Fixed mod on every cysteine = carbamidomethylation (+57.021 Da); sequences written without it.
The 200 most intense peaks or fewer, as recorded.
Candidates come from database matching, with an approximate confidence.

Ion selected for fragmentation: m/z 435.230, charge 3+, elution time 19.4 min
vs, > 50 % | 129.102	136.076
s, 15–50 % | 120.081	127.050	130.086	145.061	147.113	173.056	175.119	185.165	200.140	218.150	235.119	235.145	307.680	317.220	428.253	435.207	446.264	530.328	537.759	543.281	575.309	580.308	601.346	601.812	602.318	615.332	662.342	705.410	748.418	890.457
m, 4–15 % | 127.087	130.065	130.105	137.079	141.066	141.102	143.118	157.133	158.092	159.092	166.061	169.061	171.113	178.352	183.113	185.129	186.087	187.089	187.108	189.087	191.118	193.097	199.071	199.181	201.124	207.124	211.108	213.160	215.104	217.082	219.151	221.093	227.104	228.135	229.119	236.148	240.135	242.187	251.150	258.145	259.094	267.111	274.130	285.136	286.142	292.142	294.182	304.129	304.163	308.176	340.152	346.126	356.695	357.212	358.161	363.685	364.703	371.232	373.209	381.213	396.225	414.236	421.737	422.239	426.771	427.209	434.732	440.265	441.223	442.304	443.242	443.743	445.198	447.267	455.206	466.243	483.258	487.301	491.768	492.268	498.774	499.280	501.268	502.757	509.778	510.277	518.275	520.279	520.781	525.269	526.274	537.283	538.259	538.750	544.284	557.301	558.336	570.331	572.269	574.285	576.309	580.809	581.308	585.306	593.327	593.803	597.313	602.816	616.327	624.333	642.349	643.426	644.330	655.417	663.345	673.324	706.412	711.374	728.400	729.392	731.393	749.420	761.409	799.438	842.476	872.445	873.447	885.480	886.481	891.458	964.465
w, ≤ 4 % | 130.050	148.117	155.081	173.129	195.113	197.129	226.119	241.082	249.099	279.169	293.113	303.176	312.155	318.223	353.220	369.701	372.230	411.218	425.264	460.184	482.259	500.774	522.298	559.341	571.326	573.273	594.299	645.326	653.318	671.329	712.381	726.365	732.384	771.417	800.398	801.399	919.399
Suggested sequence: GDLKEVSEEVAK
P(correct): 99%
Chemical formula: C55H94N14O22; Explained intensity: 36%; Bonds covered: 10 of 11; Precursor neutral mass: 1302.668 Da; Order not shown by the fragments: G1-D2
Assignments: y1 = 147.113, y2 = 218.150, y3 = 317.220, y4 = 446.264, y5 = 575.309, y6 = 662.342, y7 = 761.409, y7²⁺ = 381.213, y8 = 890.457, y9²⁺ = 509.778, b2 = 173.056, b3 = 286.142, b4 = 414.236, b5 = 543.281, b6 = 642.349, b7 = 729.392, y1-H2O = 129.102, y1-NH3 = 130.086, y2-H2O = 200.140, y2-NH3 = 201.124, y4-H2O = 428.253, y5-H2O = 557.301, y6-H2O = 644.330, y6-NH3 = 645.326, y8-H2O = 872.445, y9-H2O²⁺ = 500.774, y9-NH3²⁺ = 501.268, y11-NH3²⁺ = 615.332, b4-H2O = 396.225, b5-H2O = 525.269, b6-H2O = 624.333, b7-H2O = 711.374, a2 = 145.061, a3 = 258.145, EEV-H2O internal = 340.152, SEE internal = 346.126, LKE-H2O internal = 353.220, EEV internal = 358.161, LKE internal = 371.232, EVSE internal = 445.198, y1+i = 148.117, y3+i = 318.223, y4+i = 447.267, y9²⁺+i = 510.277, b5-H2O+i = 526.274, b5+i = 544.284, y5+i = 576.309, y6+i = 663.345, b7-H2O+i = 712.381, y8-H2O+i = 873.447, y8+i = 891.458

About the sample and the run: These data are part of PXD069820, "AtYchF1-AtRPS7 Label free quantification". Sample species: Arabidopsis thaliana. Protein cleavage by trypsin. Acquisition: HCD on Orbitrap Fusion Lumos.